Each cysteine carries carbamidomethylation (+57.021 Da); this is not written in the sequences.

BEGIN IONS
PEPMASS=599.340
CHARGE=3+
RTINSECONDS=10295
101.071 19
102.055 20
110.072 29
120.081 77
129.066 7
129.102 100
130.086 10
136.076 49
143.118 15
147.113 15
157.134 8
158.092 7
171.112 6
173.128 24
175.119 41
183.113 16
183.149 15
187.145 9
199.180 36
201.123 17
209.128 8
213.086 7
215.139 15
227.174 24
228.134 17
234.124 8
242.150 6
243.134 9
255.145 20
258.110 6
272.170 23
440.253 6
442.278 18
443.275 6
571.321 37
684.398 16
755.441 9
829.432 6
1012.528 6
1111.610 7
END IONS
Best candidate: LNESKLVQEALEAVPR
Estimated confidence: 0.90
PTMs: none; Molecular formula: C78H134N22O26; Calculated monoisotopic mass: 1794.9840 Da; Share of listed intensity explained: 31%; Backbone bonds with an ion: 9 of 15; Source protein: Periodic tryptophan protein 2 homolog (PWP2, Q15269); Position in protein: 769-784
Assigned peaks: immonium Q 101.071, immonium E 102.055, y1-17 158.092, y1 175.119, b2 228.134, y2-17 255.145, y2 272.170, y4 442.278, y5 571.321, y6 684.398, y7 755.441, y9 1012.528, y10 1111.610

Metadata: This one is from Homo sapiens. Proteome profiling of primary human endothelial cells and fibroblasts activated with interleukin 1-beta, fractionated into secreted, cytoplasmic and nuclear proteins and quantified label-free. This dataset holds the nuclear protein fraction of untreated (control) normal human dermal fibroblasts. Sample conditions: material: primary fibroblasts; treatment: untreated control; extract: nuclear protein fraction; method: LC-MS/MS Q Exactive, data-dependent, label-free. Enzyme used for proteolysis: trypsin. These are HCD spectra.